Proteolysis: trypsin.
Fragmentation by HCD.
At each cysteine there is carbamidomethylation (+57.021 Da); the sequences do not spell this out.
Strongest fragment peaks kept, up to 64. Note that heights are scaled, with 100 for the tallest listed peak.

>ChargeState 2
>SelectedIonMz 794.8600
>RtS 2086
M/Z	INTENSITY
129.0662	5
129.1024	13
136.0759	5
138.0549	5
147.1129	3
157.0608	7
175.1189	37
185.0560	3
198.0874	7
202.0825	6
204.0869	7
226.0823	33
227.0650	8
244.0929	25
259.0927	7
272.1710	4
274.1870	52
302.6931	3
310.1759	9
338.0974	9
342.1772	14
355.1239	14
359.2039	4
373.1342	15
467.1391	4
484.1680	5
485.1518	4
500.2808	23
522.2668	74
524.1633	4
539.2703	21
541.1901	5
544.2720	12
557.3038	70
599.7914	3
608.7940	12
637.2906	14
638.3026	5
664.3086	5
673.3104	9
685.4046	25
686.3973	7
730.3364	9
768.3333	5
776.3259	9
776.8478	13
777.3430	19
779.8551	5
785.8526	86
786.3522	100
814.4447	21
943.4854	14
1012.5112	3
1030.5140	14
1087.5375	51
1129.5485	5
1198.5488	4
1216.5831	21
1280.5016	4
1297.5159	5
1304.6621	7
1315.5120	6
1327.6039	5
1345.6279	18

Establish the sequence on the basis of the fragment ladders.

Precursor m/z 794.8600 at 2+ works out to 1587.705 Da neutral mass.

y ions read from the C-terminal end; the starting point is water plus a proton (19.018):
y1 175.1189: +156.1011 = R
y2 274.1870: +99.0681 = V
y4 500.2808: +226.0938 = a mass that would fit E + P
y5 557.3038: +57.0230 = G
y6 685.4046: +128.1008 = K
y7 814.4447: +129.0401 = E
y8 943.4854: +129.0407 = E
y9 1030.5140: +87.0286 = S
y10 1087.5375: +57.0235 = G
y11 1216.5831: +129.0456 = E
y12 1345.6279: +129.0448 = E
Between the last y ion and the whole peptide (MH+): 243.08 = a mass that would fit D + Q, or E + N, or G + W

Series: b; read from: N-terminus; start: a proton (1.007):
b2 244.0929: +243.0856 = a mass that would fit D + Q, or E + N, or G + W
b3 373.1342: +129.0413 = E

Putting the steps together: [243.0856]EEGSEEKG[226.0938]VR. This is not a full sequence.

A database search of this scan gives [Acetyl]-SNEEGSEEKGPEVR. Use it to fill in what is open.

243.0856 Da is [Acetyl]-SN, whose residues add up to 243.086.
226.0938 Da is PE, whose residues add up to 226.095.
Calculated mass 1587.701 Da; observed 1587.705 Da.

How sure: 99%
Interpreted peaks:
* 175.1189 = y1
* 226.0823 = b2-18
* 227.0650 = b2-17
* 244.0929 = b2
* 259.0927 = EE internal
* 274.1870 = y2
* 355.1239 = b3-18
* 373.1342 = b3
* 484.1680 = b4-18
* 485.1518 = b4-17
* 500.2808 = y4
* 541.1901 = b5-18
* 544.2720 = y10^2
* 557.3038 = y5
* 599.7914 = y11-18^2
* 608.7940 = y11^2
* 664.3086 = y12-18^2
* 673.3104 = y12^2
* 685.4046 = y6
* 730.3364 = y13^2
* 785.8526 = p-18^2
* 786.3522 = p-17^2
* 814.4447 = y7
* 943.4854 = y8
* 1012.5112 = y9-18
* 1030.5140 = y9
* 1087.5375 = y10
* 1216.5831 = y11
* 1297.5159 = b12-18
* 1327.6039 = y12-18
* 1345.6279 = y12